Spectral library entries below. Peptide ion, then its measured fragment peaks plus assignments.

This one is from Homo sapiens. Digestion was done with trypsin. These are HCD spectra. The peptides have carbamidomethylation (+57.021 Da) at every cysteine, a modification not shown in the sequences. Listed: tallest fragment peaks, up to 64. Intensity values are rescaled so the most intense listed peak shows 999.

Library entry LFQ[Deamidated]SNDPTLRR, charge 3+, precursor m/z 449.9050
-----
112.087		20 <immonium R-NH3>
120.081		450 <immonium F>
129.102		81
147.113		18
173.129		20
175.119		143 <y1>
183.149		45
202.082		19 <internal SN>
233.165		357 <a2>
244.165		53
249.123		69 <internal FQ[Deamidated]-CO>
255.145		26
256.177		32
261.160		85 <b2>
272.171		32
277.118		53 <internal FQ[Deamidated]>
298.678		21
299.180		27
299.691		32
312.703		38 <y5-H2O^2>
313.114		26
313.194		69 <y5-NH3^2>
314.193		19 <y2-NH3>
317.109		29 <internal SND>
321.706		999 <y5^2>
325.188		18
363.024		28
369.186		20
386.213		35
403.245		24
427.279		25 <y3-NH3>
428.141		27
436.241		32 <y7^2>
440.793		17
446.151		18 <internal Q[Deamidated]SND>
468.293		33 <internal PTLR>
479.757		266 <y8^2>
486.304		39
499.299		34
517.289		53
518.292		64
528.327		33 <y4-NH3>
535.273		150 <y9-H2O^2>
544.278		590 <y9^2>
556.351		20
593.219		31
596.352		139
597.354		213
599.801		19
608.806		19 <y10-H2O^2>
609.308		25 <y10-H2O^2 13C>
617.812		452 <y10^2>
619.332		61
625.377		124 <y5-NH3>
642.404		108 <y5>
646.328		55
647.333		99
669.440		22
670.442		30
686.340		19
740.407		18 <y6-NH3>
785.411		27
913.436		21
941.479		20 <y8-NH3>
-----
Confidence: 0.99

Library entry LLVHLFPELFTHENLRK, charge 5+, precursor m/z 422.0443
-----
199.108		167 <internal PE-CO>
199.181		344 <a2>
221.129		72
227.103		274 <internal PE>
227.176		93 <b2>
233.165		156
237.135		279 <internal VH>
239.113		161 <internal TH>
251.151		165 <internal HL>
291.692		227
334.677		160
335.252		92
340.185		125 <internal PEL>
348.234		217
350.219		999 <internal LVH>
353.264		120
354.216		76
378.210		89
380.208		84
385.199		118
398.219		115 <internal HLF>
398.725		761 <y6^2>
402.246		113
404.255		85
405.248		74
416.297		94 <y3>
426.213		96
435.308		123 <a4>
449.249		577 <y7^2>
455.913		71
456.246		76
458.736		83
461.917		381 <y11^3>
463.303		499 <b4>
469.292		129
497.288		527 <internal VHLF>
513.778		123 <y8-H2O^2>
514.276		123 <y8-H2O^2 13C>
522.783		828 <y8^2>
530.341		351 <y4>
531.278		175
570.319		101 <y9-H2O^2>
570.805		162
571.295		75
576.389		183 <b5>
579.325		659 <y9^2>
582.380		92
587.389		203
610.375		428
634.842		317 <y10-H2O^2>
642.364		92
643.848		242 <y10^2>
659.384		789 <y5>
668.348		150
674.363		140
674.865		157
692.374		220 <y11^2>
723.469		332
769.394		97
796.442		452 <y6>
836.463		150
897.490		364 <y7>
949.552		138 <b8>
1044.550		145 <y8>
-----
Confidence: 0.99

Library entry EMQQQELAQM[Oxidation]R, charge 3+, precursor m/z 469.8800
-----
110.071		46
111.044		39
129.066		55
129.102		96
132.077		40
146.092		39
166.086		55
167.081		231
175.119		253 <y1>
185.092		42
213.992		53
215.084		111
233.095		85 <a2>
239.091		197
239.112		40
240.098		257
241.081		100
243.079		188 <b2-H2O>
253.141		215
257.124		173
258.107		104
258.154		94 <y2-CH4SO>
322.153		137 <y2>
351.130		124
352.113		43
366.933		108
368.155		148 <internal QQE-H2O>
369.141		125
370.996		42
371.138		403 <b3-H2O>
386.169		52 <internal QQE>
386.213		344 <y3-CH4SO>
388.160		106
389.148		97 <b3>
421.194		42
424.923		200
430.225		48
433.186		39 <y3-NH3>
450.213		477 <y3>
453.975		88
454.978		154
456.254		42
457.251		919 <y4-CH4SO>
463.146		46
463.906		57
479.979		329
480.964		146
490.958		104
499.197		151 <b4-H2O>
516.224		39 <internal MQQQ>
517.206		55 <b4>
521.250		999 <y4>
533.276		49
570.337		442 <y5-CH4SO>
627.253		97 <b5-H2O>
634.333		455 <y5>
645.268		116 <b5>
651.359		242
694.352		107
699.374		139 <y6-CH4SO>
756.295		138 <b6-H2O>
757.288		111 <b6-NH3>
763.374		157 <y6>
774.310		160 <b6>
-----
Confidence: 0.90

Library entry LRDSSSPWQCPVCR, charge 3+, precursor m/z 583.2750
-----
129.102		64
130.066		82
133.043		34 <immonium C(cam)>
136.076		59
147.113		59
159.092		64 <immonium W>
167.094		31
169.134		29
175.120		105 <y1>
230.113		120
256.145		89 <internal PW-CO>
266.139		99 <y4^2>
284.139		195 <internal PW>
318.123		54 <y2-NH3>
335.149		75 <y2>
341.218		57
357.159		32 <internal CPV>
363.183		156 <b7-H2O^2>
372.188		67 <b7^2>
401.179		32
412.197		102 <internal PWQ>
434.219		69 <y3>
451.230		100
465.228		93 <b8^2>
514.246		67 <y4-NH3>
523.316		29
529.257		68 <b9^2>
531.271		999 <y4>
543.289		56
552.254		67
559.285		71 <b5>
564.960		50
580.691		33
609.268		58 <b10^2>
616.310		48
618.322		186 <a6>
628.304		406 <b6-H2O>
644.843		64
645.349		67
646.316		982 <b6>
651.393		68
674.276		55 <y5-NH3>
688.849		54
691.301		900 <y5>
693.294		116
702.359		54
715.356		71
743.375		53 <b7>
758.902		155
787.370		52
801.352		92
802.329		297 <y6-NH3>
819.362		613 <y6>
888.495		88
901.451		245 <a8>
928.451		77
929.449		377 <b8>
931.440		31
940.511		71
949.394		76
987.557		92
1005.442		101 <y7>
1057.506		192 <b9>
1151.623		51
-----
Confidence: 0.99